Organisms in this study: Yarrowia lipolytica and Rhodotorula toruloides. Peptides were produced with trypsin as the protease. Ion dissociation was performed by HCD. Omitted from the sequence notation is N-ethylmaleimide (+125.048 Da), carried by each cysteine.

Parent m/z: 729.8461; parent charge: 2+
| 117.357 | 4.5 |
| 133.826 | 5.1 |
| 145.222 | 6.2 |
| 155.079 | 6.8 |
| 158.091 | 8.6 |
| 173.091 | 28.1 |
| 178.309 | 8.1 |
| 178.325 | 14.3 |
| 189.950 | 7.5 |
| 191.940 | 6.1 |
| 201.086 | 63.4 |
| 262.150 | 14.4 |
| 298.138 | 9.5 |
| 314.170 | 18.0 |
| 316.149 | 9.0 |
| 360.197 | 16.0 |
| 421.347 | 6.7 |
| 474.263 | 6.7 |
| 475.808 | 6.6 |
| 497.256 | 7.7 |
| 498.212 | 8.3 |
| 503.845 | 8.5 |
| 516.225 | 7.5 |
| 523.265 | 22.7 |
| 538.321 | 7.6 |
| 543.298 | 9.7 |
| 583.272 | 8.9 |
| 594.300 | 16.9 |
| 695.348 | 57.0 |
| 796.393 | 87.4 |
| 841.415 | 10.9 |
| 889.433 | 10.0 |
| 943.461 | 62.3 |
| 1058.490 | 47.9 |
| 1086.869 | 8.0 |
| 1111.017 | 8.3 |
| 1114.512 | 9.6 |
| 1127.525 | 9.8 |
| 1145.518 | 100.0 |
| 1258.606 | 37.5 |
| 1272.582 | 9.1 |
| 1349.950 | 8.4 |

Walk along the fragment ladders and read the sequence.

A neutral mass of 1457.678 Da follows from the precursor at m/z 729.8461 with charge 2+.

y series (read from the C-terminus; start 19.018, water plus a proton):
y(n) 360.197: +341.179 = a gap (residues unknown)
y(n) 523.265: +163.068 = Y
y(n) 594.300: +71.035 = A
y(n) 695.348: +101.048 = T
y(n) 796.393: +101.045 = T
y(n) 943.461: +147.068 = F
y(n) 1058.490: +115.029 = D
y(n) 1145.518: +87.028 = S
y(n) 1258.606: +113.088 = L/I
MH+ minus the last y ion: 200.08 = a gap that fits A + E (order open)

From a start of one proton (1.007), the b ions read from the N-terminal end:
b2 201.086: +200.079 = a gap that fits A + E (order open)
b3 314.170: +113.084 = L/I
b5 516.225: +202.055 = a gap that fits D + S (order open)

These singly charged ions give only part of the sequence: [200.079]LSDFTTAY[341.179]. Mass does not tell L from I, so L stands for either.

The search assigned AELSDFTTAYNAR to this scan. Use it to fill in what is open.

AE accounts for the 200.079 gap (calc. 200.080).
NAR accounts for the 341.179 gap (calc. 341.181).
Peptide mass: 1457.679 Da (calculated).

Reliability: very strong
Fragment annotation: 1145.52 y10, 796.39 y7, 201.09 b2, 943.46 y8, 695.35 y6, 1058.49 y9, 1258.61 y11, 173.09 a2, 523.27 y4, 314.17 b3, 594.30 y5, 360.20 y3, 1127.53 y10-H2O, 298.14 internal LSD-H2O, 316.15 internal LSD, 158.09 y1-NH3, 498.21 b5-H2O, 516.23 b5